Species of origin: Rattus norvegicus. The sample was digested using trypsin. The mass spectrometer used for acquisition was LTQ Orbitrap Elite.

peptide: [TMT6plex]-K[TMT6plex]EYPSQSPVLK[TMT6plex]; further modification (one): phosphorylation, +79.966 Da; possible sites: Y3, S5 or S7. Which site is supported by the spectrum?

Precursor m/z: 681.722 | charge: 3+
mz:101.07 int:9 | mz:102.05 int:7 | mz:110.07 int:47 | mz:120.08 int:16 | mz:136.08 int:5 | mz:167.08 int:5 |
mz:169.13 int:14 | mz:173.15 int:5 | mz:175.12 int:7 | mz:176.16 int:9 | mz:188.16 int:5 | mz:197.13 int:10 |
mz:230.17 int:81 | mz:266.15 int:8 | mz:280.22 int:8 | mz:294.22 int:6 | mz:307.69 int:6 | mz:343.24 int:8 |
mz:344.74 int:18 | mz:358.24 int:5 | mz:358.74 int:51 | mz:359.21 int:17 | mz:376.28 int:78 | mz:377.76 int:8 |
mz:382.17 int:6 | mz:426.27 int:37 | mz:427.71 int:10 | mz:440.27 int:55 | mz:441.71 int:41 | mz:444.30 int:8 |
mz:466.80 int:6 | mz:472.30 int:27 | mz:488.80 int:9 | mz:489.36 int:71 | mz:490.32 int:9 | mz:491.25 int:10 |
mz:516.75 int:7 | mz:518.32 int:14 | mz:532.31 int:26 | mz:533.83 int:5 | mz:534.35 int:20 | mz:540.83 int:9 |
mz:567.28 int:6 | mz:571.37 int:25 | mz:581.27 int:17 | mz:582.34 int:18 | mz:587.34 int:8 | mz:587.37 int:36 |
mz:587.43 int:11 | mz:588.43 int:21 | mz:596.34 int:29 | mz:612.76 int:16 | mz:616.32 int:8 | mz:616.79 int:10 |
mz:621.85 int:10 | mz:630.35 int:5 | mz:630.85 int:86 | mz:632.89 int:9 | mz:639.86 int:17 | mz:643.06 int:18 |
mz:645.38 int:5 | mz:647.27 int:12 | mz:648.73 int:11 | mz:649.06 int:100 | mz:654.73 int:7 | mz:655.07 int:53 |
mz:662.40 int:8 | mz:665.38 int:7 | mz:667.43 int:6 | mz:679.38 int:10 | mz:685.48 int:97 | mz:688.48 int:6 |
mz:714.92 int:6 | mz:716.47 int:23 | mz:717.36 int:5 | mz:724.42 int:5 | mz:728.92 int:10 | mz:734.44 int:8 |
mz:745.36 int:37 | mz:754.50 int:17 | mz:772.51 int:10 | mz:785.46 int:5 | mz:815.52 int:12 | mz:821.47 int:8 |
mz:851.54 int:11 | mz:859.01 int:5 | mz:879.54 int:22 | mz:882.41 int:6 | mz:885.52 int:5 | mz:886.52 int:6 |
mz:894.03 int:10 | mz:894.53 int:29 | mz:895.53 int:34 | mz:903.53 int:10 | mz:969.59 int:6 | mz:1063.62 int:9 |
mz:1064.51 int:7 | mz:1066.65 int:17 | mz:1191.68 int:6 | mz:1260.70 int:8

The site turns out to be S7: [TMT6plex]-K[TMT6plex]EYPSQS[Phospho]PVLK[TMT6plex]. Modification at S7 explains b5^2+ at 532.31, b6^2+ at 596.34 and b5 at 1063.62; modification at S5 does not. The ion evidence from b3^2+ at 440.27, b5^2+ at 532.31 and b6^2+ at 596.34 matches a modified S7 and not a modification on Y3.

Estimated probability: 0.99
What each peak is:
m/z 376.28: y1
m/z 489.36: y2
m/z 588.43: y3
m/z 685.48: y4
m/z 343.24: y4^2+
m/z 587.43: b1
m/z 294.22: b1^2+
m/z 716.47: b2
m/z 358.74: b2^2+
m/z 879.54: b3
m/z 440.27: b3^2+
m/z 488.80: b4^2+
m/z 1063.62: b5
m/z 532.31: b5^2+
m/z 1191.68: b6
m/z 596.34: b6^2+
m/z 754.50: y5-H3PO4
m/z 377.76: y5-H3PO4^2+
m/z 969.59: y7-H3PO4
m/z 1066.65: y8-H3PO4
m/z 533.83: y8-H3PO4^2+
m/z 587.34: b6-H2O^2+
m/z 1260.70: b7-H3PO4
m/z 630.85: b7-H3PO4^2+
m/z 679.38: b8-H3PO4^2+
m/z 728.92: b9-H3PO4^2+
m/z 785.46: b10-H3PO4^2+
m/z 688.48: a2
m/z 851.54: a3
m/z 649.06: parent-H3PO4^3+
m/z 169.13: internal-PV-CO
m/z 197.13: internal-PV
m/z 101.07: Q immonium
m/z 102.05: E immonium
m/z 136.08: Y immonium
m/z 230.17: cleaved tag